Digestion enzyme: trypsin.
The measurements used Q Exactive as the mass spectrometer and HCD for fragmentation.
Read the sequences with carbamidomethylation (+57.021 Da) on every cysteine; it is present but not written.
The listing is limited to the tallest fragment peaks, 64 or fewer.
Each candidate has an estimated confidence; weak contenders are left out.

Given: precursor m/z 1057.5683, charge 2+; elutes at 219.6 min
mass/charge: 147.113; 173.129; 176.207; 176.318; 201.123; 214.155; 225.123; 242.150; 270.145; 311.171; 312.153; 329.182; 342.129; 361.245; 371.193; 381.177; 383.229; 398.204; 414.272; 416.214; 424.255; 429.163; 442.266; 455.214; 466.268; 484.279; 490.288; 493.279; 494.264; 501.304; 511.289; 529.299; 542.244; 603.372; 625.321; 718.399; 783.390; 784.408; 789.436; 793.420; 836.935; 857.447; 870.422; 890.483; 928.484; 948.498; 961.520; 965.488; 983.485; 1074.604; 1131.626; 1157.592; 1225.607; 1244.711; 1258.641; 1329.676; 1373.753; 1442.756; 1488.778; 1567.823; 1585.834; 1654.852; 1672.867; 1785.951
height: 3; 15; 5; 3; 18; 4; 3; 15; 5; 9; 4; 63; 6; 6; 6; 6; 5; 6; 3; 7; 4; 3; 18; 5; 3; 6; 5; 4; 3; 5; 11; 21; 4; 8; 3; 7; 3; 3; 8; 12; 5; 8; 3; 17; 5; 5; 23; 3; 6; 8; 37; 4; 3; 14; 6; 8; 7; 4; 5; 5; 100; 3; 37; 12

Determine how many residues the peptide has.
Length: 20 residues.

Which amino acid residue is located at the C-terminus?
Lysine, i.e. K.

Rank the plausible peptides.
SLQLSPDELGLATADLETLK
Estimated confidence: near certain

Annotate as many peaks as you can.
147.113 is y1 | 361.245 is y3 | 490.288 is y4 | 603.372 is y5 | 718.399 is y6 | 789.436 is y7 | 890.483 is y8 | 961.520 is y9 | 1074.604 is y10 | 1131.626 is y11 | 1244.711 is y12 | 1373.753 is y13 | 1488.778 is y14 | 1585.834 is y15 | 793.420 is y15 2+ | 1672.867 is y16 | 836.935 is y16 2+ | 1785.951 is y17 | 201.123 is b2 | 329.182 is b3 | 442.266 is b4 | 529.299 is b5 | 870.422 is b8 | 1567.823 is y15-H2O | 784.408 is y15-H2O 2+ | 1654.852 is y16-H2O | 948.498 is y18-H2O 2+ | 311.171 is b3-H2O | 312.153 is b3-NH3 | 424.255 is b4-H2O | 511.289 is b5-H2O | 965.488 is b9-H2O | 173.129 is a2 | 414.272 is a4 | 501.304 is a5 | 214.155 is internal LQ-CO | 242.150 is internal LQ | 342.129 is internal PDE | 429.163 is internal SPDE | 455.214 is internal PDEL | 625.321 is internal PDELGL
Probably co-isolated: NLFADLLATTQAPSATATGPR, 2+, precursor 1058.56. Ions: 857.447 is y9 | 928.484 is y10 | 1157.592 is y12 | 1258.641 is y13 | 1329.676 is y14 | 1442.756 is y15